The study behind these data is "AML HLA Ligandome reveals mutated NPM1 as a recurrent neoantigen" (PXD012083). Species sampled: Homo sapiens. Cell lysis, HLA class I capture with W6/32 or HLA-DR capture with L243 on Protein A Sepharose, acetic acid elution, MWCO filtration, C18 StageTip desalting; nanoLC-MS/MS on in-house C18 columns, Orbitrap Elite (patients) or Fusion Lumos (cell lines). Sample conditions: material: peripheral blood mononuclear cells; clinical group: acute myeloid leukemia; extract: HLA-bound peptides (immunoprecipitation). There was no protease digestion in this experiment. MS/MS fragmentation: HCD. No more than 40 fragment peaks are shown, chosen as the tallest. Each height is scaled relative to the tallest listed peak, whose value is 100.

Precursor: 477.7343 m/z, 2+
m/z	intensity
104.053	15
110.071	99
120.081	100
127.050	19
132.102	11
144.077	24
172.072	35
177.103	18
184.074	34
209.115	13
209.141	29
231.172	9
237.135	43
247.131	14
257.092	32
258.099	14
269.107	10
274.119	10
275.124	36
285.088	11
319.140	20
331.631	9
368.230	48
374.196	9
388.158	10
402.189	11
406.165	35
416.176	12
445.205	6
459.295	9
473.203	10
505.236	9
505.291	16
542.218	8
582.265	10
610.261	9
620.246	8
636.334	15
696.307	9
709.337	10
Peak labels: 132.102 y1, 231.172 y2, 368.230 y3, 505.291 y4, 636.334 y5, 172.072 b2, 319.140 b3, 144.077 a2, 209.141 HV-CO internal, 237.135 HV internal, 247.131 HH-CO internal, 269.107 MH internal, 275.124 HH internal, 374.196 HHV internal, 406.165 MHH internal, 416.176 FMH internal, 505.236 MHHV internal, 104.053 M immonium, 110.071 H immonium, 120.081 F immonium
Possible peptides:
  NGFMHHVL	high
Modified residues: none
Monoisotopic mass: 953.4542 Da
Precursor mass error: -0.1 ppm
Intensity explained: 69%
Bonds covered: 6 of 7
Measured neutral mass: 953.454 Da